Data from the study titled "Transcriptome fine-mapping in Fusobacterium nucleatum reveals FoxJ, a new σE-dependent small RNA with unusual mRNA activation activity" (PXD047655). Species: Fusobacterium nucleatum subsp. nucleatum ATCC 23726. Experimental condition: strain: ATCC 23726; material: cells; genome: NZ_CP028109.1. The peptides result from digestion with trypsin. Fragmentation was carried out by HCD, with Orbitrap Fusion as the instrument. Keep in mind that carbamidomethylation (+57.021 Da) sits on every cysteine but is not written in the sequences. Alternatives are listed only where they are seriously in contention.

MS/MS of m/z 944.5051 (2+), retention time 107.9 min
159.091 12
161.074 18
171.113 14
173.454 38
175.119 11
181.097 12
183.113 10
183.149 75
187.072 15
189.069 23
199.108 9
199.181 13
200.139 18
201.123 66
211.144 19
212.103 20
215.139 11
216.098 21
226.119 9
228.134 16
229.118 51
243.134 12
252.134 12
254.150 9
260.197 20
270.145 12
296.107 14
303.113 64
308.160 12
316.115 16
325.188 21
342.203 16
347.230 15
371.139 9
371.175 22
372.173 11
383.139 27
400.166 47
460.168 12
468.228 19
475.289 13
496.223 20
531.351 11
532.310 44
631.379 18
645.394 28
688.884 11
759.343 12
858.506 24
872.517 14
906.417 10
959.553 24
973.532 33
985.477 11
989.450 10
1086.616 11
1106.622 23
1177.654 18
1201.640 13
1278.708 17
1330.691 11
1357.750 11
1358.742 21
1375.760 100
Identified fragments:
m/z 260.197: y2 +IK
m/z 531.351: y5 +GTI
m/z 645.394: y6 +N
m/z 872.517: y8 +NL
m/z 959.553: y9 +S
m/z 1106.622: y10 +F
m/z 1177.654: y11 +A
m/z 1278.708: y12 +T
m/z 1375.760: y13 +P
m/z 189.069: b2 +GM
m/z 303.113: b3 +N
m/z 400.166: b4 +P
m/z 1357.750: y13-18
m/z 1358.742: y13-17
m/z 383.139: b4-17
m/z 496.223: b5-17
m/z 161.074: a2
m/z 372.173: a4
m/z 252.134: internal PTA-18
m/z 270.145: internal PTA
m/z 325.188: internal NPI
Candidates, best first:
1) GMNPIPTAFSNLNGTIIK - 99%
Modified residues: none; Formula: C84H138N22O25S; Share of listed intensity explained: 40%; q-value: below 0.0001; Order not shown by the fragments: G1-M2, N11-L12, G14-I16, I17-K18